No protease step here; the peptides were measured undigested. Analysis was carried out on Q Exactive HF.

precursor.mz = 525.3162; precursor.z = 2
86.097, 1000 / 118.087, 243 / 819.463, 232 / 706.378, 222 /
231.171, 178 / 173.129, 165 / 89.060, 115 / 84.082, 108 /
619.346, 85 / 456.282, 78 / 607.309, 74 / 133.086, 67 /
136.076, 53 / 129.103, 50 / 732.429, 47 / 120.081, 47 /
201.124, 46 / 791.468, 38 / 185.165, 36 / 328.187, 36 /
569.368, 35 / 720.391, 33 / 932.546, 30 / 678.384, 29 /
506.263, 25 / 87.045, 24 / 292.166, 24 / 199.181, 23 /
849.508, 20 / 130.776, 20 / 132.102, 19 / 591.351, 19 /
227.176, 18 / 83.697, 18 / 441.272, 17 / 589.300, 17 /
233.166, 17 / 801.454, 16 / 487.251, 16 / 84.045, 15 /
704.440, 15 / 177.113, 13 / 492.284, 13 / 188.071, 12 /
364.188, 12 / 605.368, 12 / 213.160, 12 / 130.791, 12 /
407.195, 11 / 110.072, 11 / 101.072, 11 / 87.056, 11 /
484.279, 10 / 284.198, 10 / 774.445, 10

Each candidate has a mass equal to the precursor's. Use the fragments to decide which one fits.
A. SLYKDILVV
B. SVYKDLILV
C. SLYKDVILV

Answer: C

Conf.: confident
Identified fragments: 84.082 immonium K-17, 86.097 immonium L/I, 118.087 y1, 136.076 immonium Y, 173.129 a2, 199.181 internal IL-28, 201.124 b2, 213.160 y2-18, 227.176 internal IL, 231.171 y2, 292.166 internal YK, 328.187 internal DVI, 364.188 b3, 407.195 internal YKD, 441.272 internal DVIL, 456.282 internal KDVI, 492.284 b4, 506.263 internal YKDV, 589.300 b5-18, 607.309 b5, 678.384 a6, 706.378 b6, 791.468 a7, 801.454 b7-18, 819.463 b7, 849.508 y7, 932.546 b8